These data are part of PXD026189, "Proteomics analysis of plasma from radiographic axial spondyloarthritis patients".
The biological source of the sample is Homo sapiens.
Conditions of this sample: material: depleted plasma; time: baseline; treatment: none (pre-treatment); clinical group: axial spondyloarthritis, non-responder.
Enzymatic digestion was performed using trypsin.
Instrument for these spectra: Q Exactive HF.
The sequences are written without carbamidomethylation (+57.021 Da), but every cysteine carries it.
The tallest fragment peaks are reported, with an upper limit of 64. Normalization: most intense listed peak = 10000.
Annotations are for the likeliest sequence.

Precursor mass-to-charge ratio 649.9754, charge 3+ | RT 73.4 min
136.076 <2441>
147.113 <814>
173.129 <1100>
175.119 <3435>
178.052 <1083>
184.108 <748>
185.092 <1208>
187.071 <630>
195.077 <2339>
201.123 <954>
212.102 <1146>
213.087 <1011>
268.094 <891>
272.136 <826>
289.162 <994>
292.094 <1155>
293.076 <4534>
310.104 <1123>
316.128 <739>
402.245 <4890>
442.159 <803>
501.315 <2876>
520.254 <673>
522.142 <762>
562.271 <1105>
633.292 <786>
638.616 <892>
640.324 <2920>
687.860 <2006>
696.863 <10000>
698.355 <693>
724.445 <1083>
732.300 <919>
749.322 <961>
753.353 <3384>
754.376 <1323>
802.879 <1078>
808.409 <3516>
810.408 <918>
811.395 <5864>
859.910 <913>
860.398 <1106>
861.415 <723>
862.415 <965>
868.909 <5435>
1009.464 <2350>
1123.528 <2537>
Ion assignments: y1 (175.12), y2 (289.16), y3 (402.25), y4 (501.32), y6 (808.41), y8 (1123.53), y8 2+ (562.27), y9 2+ (640.32), y10 2+ (696.86), y11 2+ (754.38), y12 2+ (811.40), y13 2+ (868.91), b2 (212.10), y2-NH3 (272.14), y7-NH3 (1009.46), y12-NH3 2+ (802.88), y13-H2O 2+ (859.91), y13-NH3 2+ (860.40), b2-NH3 (195.08), b3-NH3 (310.10), a2 (184.11), int(PD-CO) (185.09), int(PD) (213.09), int(PW[+31.9898]) (316.13), int(PDND) (442.16)
Top candidate: NPDNDIRPW[+31.9898]CFVLNR, 90%
Formula: C84H126N26O26S; Calculated monoisotopic mass: 1946.9057 Da; Precursor mass error: -0.7 ppm; Share of listed intensity explained: 68%; Bond coverage: 11 of 14; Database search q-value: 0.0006; Organism: Homo sapiens; Precursor neutral mass: 1946.904 Da